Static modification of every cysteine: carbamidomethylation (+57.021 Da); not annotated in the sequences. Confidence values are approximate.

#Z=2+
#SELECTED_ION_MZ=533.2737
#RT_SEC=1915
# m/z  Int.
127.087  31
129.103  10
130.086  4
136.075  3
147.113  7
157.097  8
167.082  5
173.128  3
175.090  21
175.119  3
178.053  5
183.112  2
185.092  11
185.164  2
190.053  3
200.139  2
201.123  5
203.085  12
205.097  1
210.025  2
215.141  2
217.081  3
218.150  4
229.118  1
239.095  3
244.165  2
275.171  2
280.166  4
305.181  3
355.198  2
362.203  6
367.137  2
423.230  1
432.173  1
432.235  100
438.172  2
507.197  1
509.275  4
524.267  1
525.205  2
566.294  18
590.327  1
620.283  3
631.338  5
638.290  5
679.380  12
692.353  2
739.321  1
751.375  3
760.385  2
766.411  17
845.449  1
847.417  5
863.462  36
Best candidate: AMPSIGFGSAK - 0.99
PTMs: none
Error: +0.4 ppm
Intensity explained: 73%
Cleavages seen: 9 of 10
Protein: Large ribosomal subunit protein eL32 (rpl32, Q55AB5)
Species: Dictyostelium discoideum
Order not shown by the fragments: A1-M2
What each peak is: 432.235 (y9^2) | 863.462 (y9) | 175.090 (a2) | 566.294 (y6) | 766.411 (y8) | 679.380 (y7) | 203.085 (b2) | 185.092 (int. PS) | 129.103 (y1-H2O) | 157.097 (int. PS-CO) | 147.113 (y1) | 362.203 (y4) | 201.123 (y2-NH3) | 167.082 (int. PS-H2O) | 130.086 (y1-NH3) | 509.275 (y5) | 218.150 (y2) | 305.181 (y3) | 200.139 (y2-H2O) | 355.198 (int. PSIG) | 845.449 (y9-H2O) | 423.230 (y9-H2O^2) | 205.097 (int. GF) | 524.267 (precursor-H2O^2)

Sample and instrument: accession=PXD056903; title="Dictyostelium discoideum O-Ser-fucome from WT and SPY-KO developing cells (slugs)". Taxonomy: Dictyostelium discoideum. Sample details: strain: AX3; genotype: wild type; treatment: immunoprecipitation with anti-O-Ser-fucose antibody; extract: anti-FOS immunoprecipitate. Proteolytic enzyme: trypsin. Which instrument and fragmentation? Q Exactive Plus and HCD.